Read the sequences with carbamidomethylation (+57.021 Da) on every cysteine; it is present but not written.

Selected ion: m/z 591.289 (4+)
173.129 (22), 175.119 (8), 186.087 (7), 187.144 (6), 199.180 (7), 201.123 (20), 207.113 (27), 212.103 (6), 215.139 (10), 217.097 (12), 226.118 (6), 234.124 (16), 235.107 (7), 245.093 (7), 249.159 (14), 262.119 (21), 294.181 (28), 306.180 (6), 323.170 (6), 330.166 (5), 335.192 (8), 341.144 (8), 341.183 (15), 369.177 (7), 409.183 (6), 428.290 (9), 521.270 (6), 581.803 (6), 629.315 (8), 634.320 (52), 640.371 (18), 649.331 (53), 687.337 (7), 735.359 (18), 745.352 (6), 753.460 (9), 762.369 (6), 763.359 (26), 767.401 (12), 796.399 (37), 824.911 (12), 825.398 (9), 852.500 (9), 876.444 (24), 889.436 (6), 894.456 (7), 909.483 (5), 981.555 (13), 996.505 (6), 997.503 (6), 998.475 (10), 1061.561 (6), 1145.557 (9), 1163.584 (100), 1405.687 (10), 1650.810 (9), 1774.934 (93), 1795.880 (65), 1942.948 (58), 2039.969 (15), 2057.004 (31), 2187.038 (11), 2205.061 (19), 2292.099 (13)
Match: ASFNFFDKDQTGKLEPNEFK - very strong, 99%
Modifications: none
Monoisotopic mass: 2361.1277 Da
Matched intensity: 36%
Bond coverage: 13 of 19
Residues whose order the peaks leave open: A1-S2, D9-Q10, G12-K13, P16-E18, F19-K20
Identified fragments: {"y(2)": 294.18, "int EPN": 341.14, "y(10)++": 581.80, "y(5)": 634.32, "y(18)+++": 735.36, "y(6)-H2O": 745.35, "y(6)": 763.36, "y(13)++": 767.40, "y(14)++": 824.91, "y(7)": 876.44, "y(15)-H2O++": 889.44, "y(9)": 1061.56, "y(12)": 1405.69, "y(15)": 1795.88, "y(16)": 1942.95, "y(17)-NH3": 2039.97, "y(17)": 2057.00, "y(18)-NH3": 2187.04}

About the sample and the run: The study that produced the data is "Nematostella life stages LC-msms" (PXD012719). Species of origin: Nematostella vectensis. The proteins underwent trypsin digestion. Spectra were acquired on Q Exactive. Note that fragments of known charge are reported as if singly charged.